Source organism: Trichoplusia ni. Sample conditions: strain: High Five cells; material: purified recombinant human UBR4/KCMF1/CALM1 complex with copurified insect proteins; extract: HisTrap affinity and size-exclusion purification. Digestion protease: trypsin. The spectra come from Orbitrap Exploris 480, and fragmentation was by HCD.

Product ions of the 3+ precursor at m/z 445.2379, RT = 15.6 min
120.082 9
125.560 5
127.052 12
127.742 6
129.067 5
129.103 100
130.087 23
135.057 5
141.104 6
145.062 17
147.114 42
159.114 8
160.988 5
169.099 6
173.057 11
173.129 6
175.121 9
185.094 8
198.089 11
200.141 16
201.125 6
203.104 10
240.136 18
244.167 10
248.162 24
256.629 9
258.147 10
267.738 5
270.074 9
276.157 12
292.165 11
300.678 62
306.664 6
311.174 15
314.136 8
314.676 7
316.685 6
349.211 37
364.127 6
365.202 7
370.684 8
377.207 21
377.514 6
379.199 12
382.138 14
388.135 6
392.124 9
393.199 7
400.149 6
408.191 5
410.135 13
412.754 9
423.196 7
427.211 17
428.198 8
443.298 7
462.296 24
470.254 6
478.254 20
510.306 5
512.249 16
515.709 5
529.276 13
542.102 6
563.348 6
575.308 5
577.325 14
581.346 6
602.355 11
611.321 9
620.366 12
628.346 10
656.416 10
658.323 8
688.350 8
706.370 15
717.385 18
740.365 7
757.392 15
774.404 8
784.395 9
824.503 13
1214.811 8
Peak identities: [(129.103, "y1-H2O"), (130.087, "y1-NH3"), (147.114, "y1"), (256.629, "b4-NH3++"), (258.147, "y2-H2O"), (276.157, "y2"), (314.676, "b5++"), (370.684, "b6-NH3++"), (377.207, "y3"), (379.199, "b6++"), (470.254, "b8-H2O++"), (478.254, "y4"), (512.249, "b4-NH3"), (529.276, "b4"), (577.325, "y5"), (611.321, "b5-NH3"), (628.346, "b5"), (706.370, "y6"), (740.365, "b6-NH3"), (757.392, "b6")]
Sequences that fit:
1. KRDEVEVTTEK (0.99)
Formula: C55H96N16O22 | Theoretical neutral mass: 1332.6885 Da | Precursor error: +2.5 ppm | Bond coverage: 7 of 10 | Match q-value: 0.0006 | Protein match: Small ribosomal subunit protein mS31 (LOC113501796, A0A7E5WDV3) | Species: Trichoplusia ni | Observed mass: 1332.692 Da | Residues whose order the peaks leave open: K1-E4